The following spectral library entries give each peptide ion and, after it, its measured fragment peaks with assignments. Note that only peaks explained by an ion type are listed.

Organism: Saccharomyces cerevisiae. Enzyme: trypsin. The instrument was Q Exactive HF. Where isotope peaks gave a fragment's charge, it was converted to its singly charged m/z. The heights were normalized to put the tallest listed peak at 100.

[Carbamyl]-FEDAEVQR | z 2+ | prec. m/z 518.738
72.082 11 imm(V)
84.045 5 imm(E-H2O)
102.055 12 imm(E)
112.087 4 imm(R-NH3)
120.081 98 imm(F)
158.093 3 y1-NH3
163.087 100 a1
175.119 39 y1
191.082 45 b1
201.088 4 int AE
228.135 3 int VQ
286.149 10 y2-NH3
303.177 15 y2
316.114 6 int EDA
402.246 28 y3
435.153 4 b3
531.290 26 y4
602.325 47 y5
717.353 84 y6
828.383 9 y7-H2O
846.395 39 y7
P(correct): 90%